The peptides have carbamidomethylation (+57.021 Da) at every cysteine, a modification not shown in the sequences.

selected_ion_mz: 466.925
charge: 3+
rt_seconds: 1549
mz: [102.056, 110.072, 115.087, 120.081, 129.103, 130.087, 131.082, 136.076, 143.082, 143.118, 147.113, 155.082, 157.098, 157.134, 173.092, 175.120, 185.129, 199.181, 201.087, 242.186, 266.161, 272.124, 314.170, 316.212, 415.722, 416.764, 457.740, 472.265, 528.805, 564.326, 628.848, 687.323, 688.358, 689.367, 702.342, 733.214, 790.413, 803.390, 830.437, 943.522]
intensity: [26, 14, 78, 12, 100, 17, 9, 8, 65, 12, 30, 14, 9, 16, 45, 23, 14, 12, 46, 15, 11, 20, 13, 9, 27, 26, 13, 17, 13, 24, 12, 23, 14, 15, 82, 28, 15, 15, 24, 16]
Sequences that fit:
1. AAEAIIKPQNSEK, 0.99
Formula: C60H103N17O21; Calculated mass: 1397.7514 Da; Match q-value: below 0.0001; Taxon: Ectocarpus siliculosus; Precursor neutral mass: 1397.753 Da
Fragment annotation: 129.103 is y1-H2O, 702.342 is y6, 115.087 is a2, 143.082 is b2, 201.087 is int. AE, 173.092 is y3-H2O++, 147.113 is y1, 415.722 is y7++, 102.056 is Imm-E, 830.437 is y7, 564.326 is y10++, 272.124 is b3, 130.087 is y1-NH3, 472.265 is y8++, 157.134 is int. AI-CO, 943.522 is y8, 242.186 is int. IK, 185.129 is int. AI, 314.170 is int. EAI, 528.805 is y9++, 628.848 is y11++

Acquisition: Organism of origin: Ectocarpus siliculosus. Conditions of this sample: strain: Ec32; material: histones from isolated nuclei; extract: acid-extracted histones, SDS-PAGE gel band, protease digest. Digestion protease: trypsin. Instrument: Q Exactive HF-X, HCD.